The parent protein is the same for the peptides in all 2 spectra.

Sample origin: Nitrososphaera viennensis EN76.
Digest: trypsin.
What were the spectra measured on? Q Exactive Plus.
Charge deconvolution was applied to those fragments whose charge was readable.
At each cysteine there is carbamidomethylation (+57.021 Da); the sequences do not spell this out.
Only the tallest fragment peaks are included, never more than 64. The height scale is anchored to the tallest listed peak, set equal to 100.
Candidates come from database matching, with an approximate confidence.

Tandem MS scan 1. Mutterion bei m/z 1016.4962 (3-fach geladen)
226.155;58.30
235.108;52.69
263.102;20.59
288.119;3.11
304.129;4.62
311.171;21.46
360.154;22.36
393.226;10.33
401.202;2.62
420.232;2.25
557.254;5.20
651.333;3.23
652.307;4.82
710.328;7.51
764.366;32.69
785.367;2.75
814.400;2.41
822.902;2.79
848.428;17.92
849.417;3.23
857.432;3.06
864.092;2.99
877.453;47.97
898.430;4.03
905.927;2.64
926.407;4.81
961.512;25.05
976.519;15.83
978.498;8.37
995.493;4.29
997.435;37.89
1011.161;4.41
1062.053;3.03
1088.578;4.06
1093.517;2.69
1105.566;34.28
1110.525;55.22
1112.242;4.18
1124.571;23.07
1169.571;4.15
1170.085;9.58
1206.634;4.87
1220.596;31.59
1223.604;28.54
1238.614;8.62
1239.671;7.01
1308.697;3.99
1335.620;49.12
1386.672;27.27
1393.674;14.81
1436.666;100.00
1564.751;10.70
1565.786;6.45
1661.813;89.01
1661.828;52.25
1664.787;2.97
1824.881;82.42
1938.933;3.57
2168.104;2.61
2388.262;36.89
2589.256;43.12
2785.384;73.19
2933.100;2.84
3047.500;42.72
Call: DFPVNHSEAIIYPKTDDEVLNQEAFR
Confidence in the match: firm
Fragment annotation: {"1436.67": "y12", "1661.81": "y14", "1824.88": "y15", "2785.38": "y24", "226.16": "int. PK", "1110.53": "b10", "235.11": "a2", "1335.62": "y11", "877.45": "y7", "2589.26": "y22", "997.44": "b9", "1105.57": "y9", "764.37": "y6", "1220.60": "y10", "1223.60": "b11", "1386.67": "b12", "360.15": "b3", "311.17": "int. PVN", "263.10": "b2", "848.43": "b15-NH3++", "976.52": "y8", "1564.75": "y13", "393.23": "y3", "710.33": "b6", "557.25": "int. PKTDD", "926.41": "b8", "1169.57": "y20++", "288.12": "int. SEA", "822.90": "y14-NH3++", "905.93": "b16-NH3++", "401.20": "int. SEAI"}

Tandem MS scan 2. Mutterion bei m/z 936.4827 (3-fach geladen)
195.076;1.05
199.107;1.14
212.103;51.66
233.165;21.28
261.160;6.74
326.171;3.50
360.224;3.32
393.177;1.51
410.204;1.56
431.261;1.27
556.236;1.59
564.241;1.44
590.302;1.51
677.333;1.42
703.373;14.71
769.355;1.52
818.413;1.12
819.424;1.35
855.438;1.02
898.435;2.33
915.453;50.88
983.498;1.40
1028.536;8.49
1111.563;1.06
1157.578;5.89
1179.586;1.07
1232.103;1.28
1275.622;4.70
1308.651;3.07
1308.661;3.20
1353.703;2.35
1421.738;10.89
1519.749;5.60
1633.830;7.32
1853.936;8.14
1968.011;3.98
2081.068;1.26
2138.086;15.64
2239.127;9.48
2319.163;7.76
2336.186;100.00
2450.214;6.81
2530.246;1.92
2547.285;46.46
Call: FLPNPTGNLSERQPVELPDGSQANVK
Confidence in the match: firm
Fragment annotation: {"2336.19": "y22", "212.10": "int. PN", "915.45": "y9", "2547.29": "y24", "233.17": "a2", "2138.09": "y20", "703.37": "y7", "2239.13": "y21", "1028.54": "y10", "1853.94": "y17", "2319.16": "y22-NH3", "1633.83": "b15-NH3", "2450.21": "y23", "261.16": "b2", "1157.58": "y11", "326.17": "int. PVE", "360.22": "y3", "1308.66": "b12-H2O", "1353.70": "y13", "898.44": "y9-NH3", "2530.25": "y24-NH3", "556.24": "int. PDGSQA", "410.20": "int. PNPT", "431.26": "y4", "2081.07": "y19", "199.11": "int. PT", "1111.56": "y21-NH3++"}

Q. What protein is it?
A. Putative Rieske 2Fe-2S domain cytochrome b6-f complex iron-sulfur subunit (petC, A0A060HFV1).

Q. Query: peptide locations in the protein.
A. FLPNPTGNLSERQPVELPDGSQANVK (42-67), DFPVNHSEAIIYPKTDDEVLNQEAFR (68-93).

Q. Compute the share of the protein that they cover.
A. The protein has 206 residues and they cover 52 of them (25%).